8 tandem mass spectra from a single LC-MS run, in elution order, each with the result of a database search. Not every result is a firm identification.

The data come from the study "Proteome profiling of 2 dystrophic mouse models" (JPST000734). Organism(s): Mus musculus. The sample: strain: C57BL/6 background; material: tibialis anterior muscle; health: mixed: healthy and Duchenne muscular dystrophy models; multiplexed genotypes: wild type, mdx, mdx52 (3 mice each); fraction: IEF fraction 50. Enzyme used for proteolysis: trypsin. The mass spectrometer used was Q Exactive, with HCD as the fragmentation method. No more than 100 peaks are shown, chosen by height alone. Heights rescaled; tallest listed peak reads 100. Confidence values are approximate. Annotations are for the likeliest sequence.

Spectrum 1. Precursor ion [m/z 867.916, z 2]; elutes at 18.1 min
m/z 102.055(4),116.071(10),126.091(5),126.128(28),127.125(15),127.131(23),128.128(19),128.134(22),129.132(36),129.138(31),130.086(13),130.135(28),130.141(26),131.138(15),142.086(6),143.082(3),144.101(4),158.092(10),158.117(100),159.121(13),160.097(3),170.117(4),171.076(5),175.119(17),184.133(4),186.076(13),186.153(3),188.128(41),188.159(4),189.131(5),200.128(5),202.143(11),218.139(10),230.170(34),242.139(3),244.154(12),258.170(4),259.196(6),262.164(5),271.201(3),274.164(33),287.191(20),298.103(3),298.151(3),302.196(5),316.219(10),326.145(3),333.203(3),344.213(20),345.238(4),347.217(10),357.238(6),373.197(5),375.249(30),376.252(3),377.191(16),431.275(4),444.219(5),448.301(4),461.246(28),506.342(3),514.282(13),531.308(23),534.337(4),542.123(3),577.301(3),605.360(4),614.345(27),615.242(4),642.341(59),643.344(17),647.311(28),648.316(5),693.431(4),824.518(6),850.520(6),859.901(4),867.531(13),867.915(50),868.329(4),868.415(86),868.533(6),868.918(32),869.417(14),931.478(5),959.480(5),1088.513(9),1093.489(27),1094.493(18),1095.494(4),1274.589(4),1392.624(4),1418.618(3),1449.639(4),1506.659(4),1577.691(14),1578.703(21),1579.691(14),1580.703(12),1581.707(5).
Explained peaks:
175.119 → y(1) +R
461.246 → y(4) +QGT
647.311 → y(6) +GE
1093.489 → y(10)
287.191 → b(1) +(tmt)-G
344.213 → b(2) +G
514.282 → b(4) +P(ox)G
642.341 → b(5) +Q
959.480 → b(8) +P(ox)GF
1088.513 → b(9) +E
1274.589 → b(11) +GE
158.092 → y(1)-NH3
444.219 → y(4)-NH3
259.196 → a(1)
316.219 → a(2)
614.345 → a(5)
931.478 → a(8)
867.915 → p(2+)
102.055 → E immonium
230.170 → cleaved tag
126.128 → reporter ion
127.125 → reporter ion
127.131 → reporter ion
128.128 → reporter ion
128.134 → reporter ion
129.132 → reporter ion
129.138 → reporter ion
130.135 → reporter ion
130.141 → reporter ion
131.138 → reporter ion
643.344 → b(5) iso1
648.316 → y(6) iso1
868.415 → p(2+) iso1
868.918 → p(2+) iso2
869.417 → p(2+) iso3
1094.493 → y(10) iso1
1095.494 → y(10) iso2
Proposed peptide: (tmt)-GGP(ox)GQP(ox)GFEGEQGTR, favoured, 75%
Neutral mass: 1733.817 Da

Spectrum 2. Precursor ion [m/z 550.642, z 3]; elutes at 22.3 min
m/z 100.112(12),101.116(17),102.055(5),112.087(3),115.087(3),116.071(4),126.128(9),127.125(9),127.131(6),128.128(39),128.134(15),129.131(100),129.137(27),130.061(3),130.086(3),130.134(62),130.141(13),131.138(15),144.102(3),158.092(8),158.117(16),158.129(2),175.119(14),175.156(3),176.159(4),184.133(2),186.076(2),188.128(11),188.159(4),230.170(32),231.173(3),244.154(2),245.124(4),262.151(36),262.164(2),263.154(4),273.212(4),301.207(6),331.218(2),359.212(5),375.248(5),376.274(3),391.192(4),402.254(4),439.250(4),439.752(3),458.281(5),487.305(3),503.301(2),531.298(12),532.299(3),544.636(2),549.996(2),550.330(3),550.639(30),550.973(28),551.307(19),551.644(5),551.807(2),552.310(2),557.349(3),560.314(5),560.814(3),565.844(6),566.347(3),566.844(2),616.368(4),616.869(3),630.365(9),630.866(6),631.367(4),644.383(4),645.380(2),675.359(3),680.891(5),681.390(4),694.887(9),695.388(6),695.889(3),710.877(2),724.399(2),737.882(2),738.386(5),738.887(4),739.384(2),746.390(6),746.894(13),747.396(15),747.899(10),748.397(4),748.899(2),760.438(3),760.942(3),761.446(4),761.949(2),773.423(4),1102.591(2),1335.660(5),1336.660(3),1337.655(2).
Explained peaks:
175.119 → y(1) +R
262.151 → y(2) +S
391.192 → y(3) +E
439.250 → y(5)(2+) +K(tmt)E
560.314 → y(7)(2+) +LE
675.359 → y(9)(2+) +TE
301.207 → b(1) +(tmt)-A
402.254 → b(2) +T
531.298 → b(3) +E
644.383 → b(4) +L
773.423 → b(5) +E
565.844 → b(6)(2+) +K(tmt)
630.365 → b(7)(2+) +E
694.887 → b(8)(2+) +E
158.092 → y(1)-NH3
245.124 → y(2)-NH3
1102.591 → y(7)-NH3
273.212 → a(1)
503.301 → a(3)
544.636 → p-H2O(3+)
550.639 → p(3+)
102.055 → E immonium
112.087 → R-NH3 immonium
230.170 → cleaved tag
126.128 → reporter ion
127.125 → reporter ion
127.131 → reporter ion
128.128 → reporter ion
128.134 → reporter ion
129.131 → reporter ion
129.137 → reporter ion
130.134 → reporter ion
130.141 → reporter ion
131.138 → reporter ion
231.173 → cleaved tag iso1
263.154 → y(2) iso1
439.752 → y(5)(2+) iso1
532.299 → b(3) iso1
550.973 → p(3+) iso1
551.307 → p(3+) iso2
551.644 → p(3+) iso3
560.814 → y(7)(2+) iso1
566.347 → b(6)(2+) iso1
566.844 → b(6)(2+) iso2
630.866 → b(7)(2+) iso1
631.367 → b(7)(2+) iso2
695.388 → b(8)(2+) iso1
695.889 → b(8)(2+) iso2
Proposed peptide: (tmt)-ATELEK(tmt)EESR, secure, 99%
Formula: C64[13C]8H122N16[15N]2O25; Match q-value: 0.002; Neutral mass: 1648.904 Da

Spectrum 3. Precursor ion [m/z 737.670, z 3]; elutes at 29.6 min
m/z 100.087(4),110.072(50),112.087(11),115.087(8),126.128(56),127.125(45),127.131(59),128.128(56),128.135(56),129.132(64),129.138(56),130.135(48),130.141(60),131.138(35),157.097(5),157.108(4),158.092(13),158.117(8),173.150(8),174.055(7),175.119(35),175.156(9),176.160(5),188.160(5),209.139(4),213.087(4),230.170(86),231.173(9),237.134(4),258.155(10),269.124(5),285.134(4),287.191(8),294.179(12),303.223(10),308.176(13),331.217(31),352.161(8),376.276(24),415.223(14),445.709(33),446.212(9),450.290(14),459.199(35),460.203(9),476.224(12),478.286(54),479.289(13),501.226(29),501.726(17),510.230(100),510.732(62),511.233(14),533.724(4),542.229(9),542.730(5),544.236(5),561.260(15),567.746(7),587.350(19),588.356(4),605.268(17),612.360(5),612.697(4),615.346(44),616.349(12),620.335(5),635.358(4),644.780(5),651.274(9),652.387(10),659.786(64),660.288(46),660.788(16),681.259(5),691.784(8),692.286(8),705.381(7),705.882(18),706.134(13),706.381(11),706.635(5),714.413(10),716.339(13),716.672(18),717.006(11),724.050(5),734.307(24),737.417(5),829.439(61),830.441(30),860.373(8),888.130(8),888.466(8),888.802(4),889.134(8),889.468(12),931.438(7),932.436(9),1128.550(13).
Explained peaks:
175.119 → y(1) +R
542.229 → y(7)(2+)
691.784 → y(10)(2+) +SPD
331.217 → b(1) +(tmt)-T
478.286 → b(2) +F
615.346 → b(3) +H
308.176 → b(3)(2+)
714.413 → b(4) +V
829.439 → b(5) +D
415.223 → b(5)(2+)
1128.550 → b(8) +SPD
157.108 → y(1)-H2O
158.092 → y(1)-NH3
258.155 → y(2)-CH4SO
476.224 → y(3)-CH4SO
605.268 → y(4)-CH4SO
734.307 → y(5)-CH4SO
510.230 → y(7)-CH4SO(2+)
659.786 → y(10)-CH4SO(2+)
303.223 → a(1)
450.290 → a(2)
587.350 → a(3)
716.339 → p-CH4SO(3+)
352.161 → int HVD
544.236 → int EREE
110.072 → H immonium
112.087 → R-NH3 immonium
230.170 → cleaved tag
126.128 → reporter ion
127.125 → reporter ion
127.131 → reporter ion
128.128 → reporter ion
128.135 → reporter ion
129.132 → reporter ion
129.138 → reporter ion
130.135 → reporter ion
130.141 → reporter ion
131.138 → reporter ion
231.173 → cleaved tag iso1
479.289 → b(2) iso1
510.732 → y(7)-CH4SO(2+) iso1
511.233 → y(7)-CH4SO(2+) iso2
542.730 → y(7)(2+) iso1
588.356 → a(3) iso1
616.349 → b(3) iso1
660.288 → y(10)-CH4SO(2+) iso1
660.788 → y(10)-CH4SO(2+) iso2
692.286 → y(10)(2+) iso1
716.672 → p-CH4SO(3+) iso1
717.006 → p-CH4SO(3+) iso2
830.441 → b(5) iso1
Proposed peptide: (tmt)-TFHVDSPDEREEW(diox)M(ox)R, probable, 85%
Formula: C91[13C]4H140N25[15N]O33S; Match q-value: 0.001; Neutral mass: 2209.988 Da

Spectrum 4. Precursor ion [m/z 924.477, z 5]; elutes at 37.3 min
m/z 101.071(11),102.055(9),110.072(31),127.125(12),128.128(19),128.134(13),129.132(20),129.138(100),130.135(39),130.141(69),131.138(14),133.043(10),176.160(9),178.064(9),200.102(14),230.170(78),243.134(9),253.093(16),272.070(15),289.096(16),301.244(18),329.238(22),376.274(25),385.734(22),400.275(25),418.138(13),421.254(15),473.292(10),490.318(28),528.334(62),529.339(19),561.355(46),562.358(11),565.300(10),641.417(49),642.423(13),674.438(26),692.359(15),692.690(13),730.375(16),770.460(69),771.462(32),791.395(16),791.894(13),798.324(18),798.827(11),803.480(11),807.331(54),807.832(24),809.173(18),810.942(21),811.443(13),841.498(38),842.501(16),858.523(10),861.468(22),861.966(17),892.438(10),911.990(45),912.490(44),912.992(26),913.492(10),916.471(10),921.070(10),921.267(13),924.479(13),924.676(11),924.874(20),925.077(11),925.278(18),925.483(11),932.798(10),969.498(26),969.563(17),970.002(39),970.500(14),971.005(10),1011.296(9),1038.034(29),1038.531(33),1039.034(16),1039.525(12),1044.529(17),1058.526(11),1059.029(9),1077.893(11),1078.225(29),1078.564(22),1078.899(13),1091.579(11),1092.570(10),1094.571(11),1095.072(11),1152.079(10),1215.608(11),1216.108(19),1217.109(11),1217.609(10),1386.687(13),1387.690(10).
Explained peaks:
376.274 → y(1) +K(tmt)
490.318 → y(2) +N
561.355 → y(3) +A
674.438 → y(4) +I
803.480 → y(5) +E
1091.579 → y(7) +C(cam)Q
810.942 → y(10)(2+) +GK(tmt)D
861.468 → y(11)(2+) +T
911.990 → y(12)(2+) +T
969.498 → y(13)(2+) +D
1038.034 → y(14)(2+) +H
692.359 → y(14)(3+)
1094.571 → y(15)(2+) +I
1077.893 → y(22)(3+)
329.238 → b(1) +(tmt)-V
400.275 → b(2) +A
528.334 → b(3) +Q
641.417 → b(4) +L
770.460 → b(5) +E
841.498 → b(6) +A
969.563 → b(7) +Q
1386.687 → b(10) +C(cam)QE
1058.526 → b(14)(2+)
1215.608 → b(17)(2+) +SVQ
473.292 → y(2)-NH3
301.244 → a(1)
200.102 → int AQ
243.134 → int LE
253.093 → int HD
289.096 → int QC(cam)
418.138 → int C(cam)QE
730.375 → int PC(cam)K(tmt)D
916.471 → int PC(cam)K(tmt)DSV
101.071 → Q immonium
102.055 → E immonium
110.072 → H immonium
133.043 → C(cam) immonium
230.170 → cleaved tag
127.125 → reporter ion
128.128 → reporter ion
128.134 → reporter ion
129.132 → reporter ion
129.138 → reporter ion
130.135 → reporter ion
130.141 → reporter ion
131.138 → reporter ion
529.339 → b(3) iso1
562.358 → y(3) iso1
642.423 → b(4) iso1
692.690 → y(14)(3+) iso1
771.462 → b(5) iso1
811.443 → y(10)(2+) iso1
842.501 → b(6) iso1
861.966 → y(11)(2+) iso1
912.490 → y(12)(2+) iso1
912.992 → y(12)(2+) iso2
913.492 → y(12)(2+) iso3
970.002 → y(13)(2+) iso1
970.500 → y(13)(2+) iso2
971.005 → y(13)(2+) iso3
1038.531 → y(14)(2+) iso1
1039.034 → y(14)(2+) iso2
1059.029 → b(14)(2+) iso1
1078.225 → y(22)(3+) iso1
1078.564 → y(22)(3+) iso2
1078.899 → y(22)(3+) iso3
1095.072 → y(15)(2+) iso1
1216.108 → b(17)(2+) iso1
1387.690 → b(10) iso1
Proposed peptide: (tmt)-VAQLEAQC(cam)QEPC(cam)K(tmt)DSVQIHDTTGK(tmt)DC(cam)QEIANK(tmt) picked at isotope +1, secure, 99%
Formula: C182[13C]16H326N50[15N]4O65S3; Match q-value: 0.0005; Neutral mass: 4617.349 Da (M+1 peak)

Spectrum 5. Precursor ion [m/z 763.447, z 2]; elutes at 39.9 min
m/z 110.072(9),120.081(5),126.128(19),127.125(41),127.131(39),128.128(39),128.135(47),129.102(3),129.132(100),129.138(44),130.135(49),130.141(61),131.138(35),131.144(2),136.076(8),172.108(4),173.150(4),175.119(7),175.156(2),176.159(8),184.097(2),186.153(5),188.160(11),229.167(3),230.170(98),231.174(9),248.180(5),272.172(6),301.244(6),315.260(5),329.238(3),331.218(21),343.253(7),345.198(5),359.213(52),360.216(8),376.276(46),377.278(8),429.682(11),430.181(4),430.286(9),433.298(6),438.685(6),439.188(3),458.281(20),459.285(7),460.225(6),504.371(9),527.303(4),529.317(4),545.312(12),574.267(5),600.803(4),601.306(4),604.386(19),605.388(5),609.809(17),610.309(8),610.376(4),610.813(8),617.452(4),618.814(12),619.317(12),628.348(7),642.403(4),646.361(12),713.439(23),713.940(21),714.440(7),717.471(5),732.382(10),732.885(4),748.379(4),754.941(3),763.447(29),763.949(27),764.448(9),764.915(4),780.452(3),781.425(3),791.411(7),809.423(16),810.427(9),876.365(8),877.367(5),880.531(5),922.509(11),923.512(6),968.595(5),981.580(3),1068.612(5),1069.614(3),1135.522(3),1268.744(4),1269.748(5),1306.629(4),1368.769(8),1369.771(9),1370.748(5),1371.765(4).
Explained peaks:
376.276 → y(1) +K(tmt)
604.386 → y(2) +K(succ)
717.471 → y(3) +I
880.531 → y(4) +Y
981.580 → y(5) +T
1068.612 → y(6) +S
359.213 → b(1) +(tmt)-E
458.281 → b(2) +V
545.312 → b(3) +S
646.361 → b(4) +T
809.423 → b(5) +Y
922.509 → b(6) +I
527.303 → b(3)-H2O
628.348 → b(4)-H2O
791.411 → b(5)-H2O
331.218 → a(1)
430.286 → a(2)
781.425 → a(5)
763.447 → p(2+)
136.076 → Y immonium
230.170 → cleaved tag
126.128 → reporter ion
127.125 → reporter ion
127.131 → reporter ion
128.128 → reporter ion
128.135 → reporter ion
129.132 → reporter ion
129.138 → reporter ion
130.135 → reporter ion
130.141 → reporter ion
131.138 → reporter ion
131.144 → reporter ion
231.174 → cleaved tag iso1
360.216 → b(1) iso1
377.278 → y(1) iso1
459.285 → b(2) iso1
605.388 → y(2) iso1
763.949 → p(2+) iso1
764.448 → p(2+) iso2
810.427 → b(5) iso1
923.512 → b(6) iso1
1069.614 → y(6) iso1
Proposed peptide: (tmt)-EVSTYIK(succ)K(tmt), probable, 90%
Formula: C64[13C]8H118N12[15N]2O21; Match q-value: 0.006; Neutral mass: 1524.879 Da

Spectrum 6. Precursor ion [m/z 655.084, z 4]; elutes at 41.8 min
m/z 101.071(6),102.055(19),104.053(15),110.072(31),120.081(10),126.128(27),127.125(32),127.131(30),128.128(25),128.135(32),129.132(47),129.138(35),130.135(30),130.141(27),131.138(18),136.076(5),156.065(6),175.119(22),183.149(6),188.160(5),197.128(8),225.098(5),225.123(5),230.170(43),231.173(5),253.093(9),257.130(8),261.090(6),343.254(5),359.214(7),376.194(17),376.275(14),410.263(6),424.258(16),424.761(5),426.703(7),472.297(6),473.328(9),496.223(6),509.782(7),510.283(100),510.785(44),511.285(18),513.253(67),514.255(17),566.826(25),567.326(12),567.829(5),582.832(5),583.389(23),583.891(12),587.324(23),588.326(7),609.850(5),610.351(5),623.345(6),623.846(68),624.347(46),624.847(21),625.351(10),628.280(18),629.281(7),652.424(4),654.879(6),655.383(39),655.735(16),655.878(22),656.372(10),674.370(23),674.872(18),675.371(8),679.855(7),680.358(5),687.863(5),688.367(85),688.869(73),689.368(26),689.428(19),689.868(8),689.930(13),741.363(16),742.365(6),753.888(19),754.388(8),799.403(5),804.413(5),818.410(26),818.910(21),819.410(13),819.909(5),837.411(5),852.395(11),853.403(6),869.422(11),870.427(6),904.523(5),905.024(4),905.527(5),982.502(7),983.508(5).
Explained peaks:
175.119 → y(1) +R
376.194 → y(3) +SN
513.253 → y(4) +H
257.130 → y(4)(2+)
628.280 → y(5) +N(deam)
741.363 → y(6) +L
869.422 → y(7) +Q
982.502 → y(8) +I
424.258 → b(3)(2+) +(tmt)-K(tmt)ME
510.283 → b(5)(2+) +GD
566.826 → b(6)(2+) +L
623.846 → b(7)(2+) +N
688.367 → b(8)(2+) +E
753.888 → b(9)(2+) +M
818.410 → b(10)(2+) +E
496.223 → y(4)-NH3
852.395 → y(7)-NH3
426.703 → y(7)-NH3(2+)
679.855 → b(8)-NH3(2+)
225.098 → int HS
253.093 → int N(deam)H
261.090 → int ME
101.071 → Q immonium
102.055 → E immonium
104.053 → M immonium
110.072 → H immonium
230.170 → cleaved tag
126.128 → reporter ion
127.125 → reporter ion
127.131 → reporter ion
128.128 → reporter ion
128.135 → reporter ion
129.132 → reporter ion
129.138 → reporter ion
130.135 → reporter ion
130.141 → reporter ion
131.138 → reporter ion
231.173 → cleaved tag iso1
424.761 → b(3)(2+) iso1
510.785 → b(5)(2+) iso1
511.285 → b(5)(2+) iso2
514.255 → y(4) iso1
567.326 → b(6)(2+) iso1
567.829 → b(6)(2+) iso2
624.347 → b(7)(2+) iso1
624.847 → b(7)(2+) iso2
625.351 → b(7)(2+) iso3
629.281 → y(5) iso1
680.358 → b(8)-NH3(2+) iso1
688.869 → b(8)(2+) iso1
689.368 → b(8)(2+) iso2
689.868 → b(8)(2+) iso3
742.365 → y(6) iso1
754.388 → b(9)(2+) iso1
818.910 → b(10)(2+) iso1
819.410 → b(10)(2+) iso2
819.909 → b(10)(2+) iso3
853.403 → y(7)-NH3 iso1
870.427 → y(7) iso1
983.508 → y(8) iso1
Proposed peptide: (tmt)-K(tmt)MEGDLNEMEIQLN(deam)HSNR, secure, 99%
Formula: C103[13C]8H183N29[15N]2O37S2; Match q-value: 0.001; Neutral mass: 2616.307 Da

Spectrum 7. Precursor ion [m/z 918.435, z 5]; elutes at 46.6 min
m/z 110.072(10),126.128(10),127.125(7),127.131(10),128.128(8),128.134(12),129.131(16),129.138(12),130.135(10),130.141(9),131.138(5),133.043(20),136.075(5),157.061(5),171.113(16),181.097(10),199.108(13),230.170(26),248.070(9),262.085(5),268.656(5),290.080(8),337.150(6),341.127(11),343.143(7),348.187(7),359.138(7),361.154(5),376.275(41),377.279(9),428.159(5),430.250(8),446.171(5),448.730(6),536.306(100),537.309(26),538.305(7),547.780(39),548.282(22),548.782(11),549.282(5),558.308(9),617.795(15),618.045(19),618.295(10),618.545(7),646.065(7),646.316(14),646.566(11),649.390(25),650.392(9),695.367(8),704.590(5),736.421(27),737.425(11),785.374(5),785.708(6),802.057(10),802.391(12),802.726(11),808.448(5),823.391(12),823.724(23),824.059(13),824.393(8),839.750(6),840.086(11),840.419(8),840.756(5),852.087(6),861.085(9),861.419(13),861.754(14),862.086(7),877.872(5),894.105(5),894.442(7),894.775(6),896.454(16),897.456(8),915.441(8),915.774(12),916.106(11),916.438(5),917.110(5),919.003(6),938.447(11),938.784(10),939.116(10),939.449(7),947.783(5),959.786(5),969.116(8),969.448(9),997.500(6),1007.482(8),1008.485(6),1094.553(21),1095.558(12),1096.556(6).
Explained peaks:
376.275 → y(1) +K(tmt)
536.306 → y(2) +C(cam)
268.656 → y(2)(2+)
649.390 → y(3) +L
736.421 → y(4) +S
896.454 → y(5) +C(cam)
448.730 → y(5)(2+)
997.500 → y(6) +T
1094.553 → y(7) +P
547.780 → y(7)(2+)
785.374 → y(11)(2+)
430.250 → b(2) +(tmt)-AE
558.308 → b(3) +Q
695.367 → b(4) +H
348.187 → b(4)(2+)
808.448 → b(5) +L
877.872 → b(12)(2+)
823.391 → b(16)(3+)
861.085 → b(17)(3+) +I
915.441 → b(18)(3+) +Y
171.113 → int PT-CO
181.097 → int PT-H2O
199.108 → int PT
248.070 → int SC(cam)
262.085 → int TC(cam)
290.080 → int C(cam)E
341.127 → int PTC(cam)-H2O
343.143 → int C(cam)LS-H2O
359.138 → int PTC(cam)
361.154 → int C(cam)LS
446.171 → int PTC(cam)S
110.072 → H immonium
133.043 → C(cam) immonium
136.075 → Y immonium
230.170 → cleaved tag
126.128 → reporter ion
127.125 → reporter ion
127.131 → reporter ion
128.128 → reporter ion
128.134 → reporter ion
129.131 → reporter ion
129.138 → reporter ion
130.135 → reporter ion
130.141 → reporter ion
131.138 → reporter ion
377.279 → y(1) iso1
537.309 → y(2) iso1
548.282 → y(7)(2+) iso1
548.782 → y(7)(2+) iso2
549.282 → y(7)(2+) iso3
650.392 → y(3) iso1
737.425 → y(4) iso1
823.724 → b(16)(3+) iso1
824.059 → b(16)(3+) iso2
824.393 → b(16)(3+) iso3
861.419 → b(17)(3+) iso1
861.754 → b(17)(3+) iso2
862.086 → b(17)(3+) iso3
897.456 → y(5) iso1
915.774 → b(18)(3+) iso1
916.106 → b(18)(3+) iso2
916.438 → b(18)(3+) iso3
1095.558 → y(7) iso1
1096.556 → y(7) iso2
Proposed peptide: (tmt)-AEQHLM(ox)C(cam)EEHEDEK(tmt)INIYC(cam)LSC(cam)EVPTC(cam)SLC(cam)K(tmt) picked at isotope +2, probable, 90%
Formula: C183[13C]12H312N47[15N]3O64S6; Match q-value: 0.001; Neutral mass: 4587.139 Da (M+2 peak)

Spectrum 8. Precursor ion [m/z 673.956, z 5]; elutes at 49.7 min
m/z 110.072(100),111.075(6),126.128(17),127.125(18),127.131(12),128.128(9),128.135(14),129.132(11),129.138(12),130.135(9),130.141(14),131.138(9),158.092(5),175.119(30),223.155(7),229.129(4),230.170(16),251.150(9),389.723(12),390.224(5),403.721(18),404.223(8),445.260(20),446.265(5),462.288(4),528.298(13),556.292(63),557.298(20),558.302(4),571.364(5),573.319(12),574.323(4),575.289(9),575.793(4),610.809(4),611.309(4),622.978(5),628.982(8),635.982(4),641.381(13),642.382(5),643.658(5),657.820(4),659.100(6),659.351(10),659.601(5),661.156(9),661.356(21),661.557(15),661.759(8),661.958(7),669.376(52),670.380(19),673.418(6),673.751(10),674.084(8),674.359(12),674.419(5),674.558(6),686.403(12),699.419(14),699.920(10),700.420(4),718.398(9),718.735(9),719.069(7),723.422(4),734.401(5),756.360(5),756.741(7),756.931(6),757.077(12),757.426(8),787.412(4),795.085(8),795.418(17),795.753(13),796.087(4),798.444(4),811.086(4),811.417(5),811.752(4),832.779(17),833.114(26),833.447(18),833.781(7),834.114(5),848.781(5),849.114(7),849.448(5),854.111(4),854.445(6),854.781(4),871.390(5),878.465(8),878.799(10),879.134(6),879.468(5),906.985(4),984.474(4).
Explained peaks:
175.119 → y(1) +R
854.111 → y(20)(3+)
556.292 → b(3) +(tmt)-D(-h2o)TQ
669.376 → b(4) +L
403.721 → b(5)(2+) +H
575.289 → b(8)(2+) +LDD
610.809 → b(9)(2+) +A
158.092 → y(1)-NH3
798.444 → y(7)-CH4SO
528.298 → a(3)
641.381 → a(4)
661.156 → p-CH4SO(5+)
223.155 → int LH-CO
251.150 → int LH
110.072 → H immonium
230.170 → cleaved tag
126.128 → reporter ion
127.125 → reporter ion
127.131 → reporter ion
128.128 → reporter ion
128.135 → reporter ion
129.132 → reporter ion
129.138 → reporter ion
130.135 → reporter ion
130.141 → reporter ion
131.138 → reporter ion
111.075 → H immonium iso1
404.223 → b(5)(2+) iso1
557.298 → b(3) iso1
558.302 → b(3) iso2
575.793 → b(8)(2+) iso1
611.309 → b(9)(2+) iso1
642.382 → a(4) iso1
661.356 → p-CH4SO(5+) iso1
661.557 → p-CH4SO(5+) iso2
661.759 → p-CH4SO(5+) iso3
670.380 → b(4) iso1
854.445 → y(20)(3+) iso1
854.781 → y(20)(3+) iso2
Proposed peptide: (tmt)-D(-h2o)TQLHLDDALRGQDDLK(tmt)EQLAM(ox)VER, favoured, 75%; (tmt)-DT(-h2o)QLHLDDALRGQDDLK(tmt)EQLAM(ox)VER, outside chance, 15%
Same sequence; the site is what is uncertain.
Neutral mass: 3364.744 Da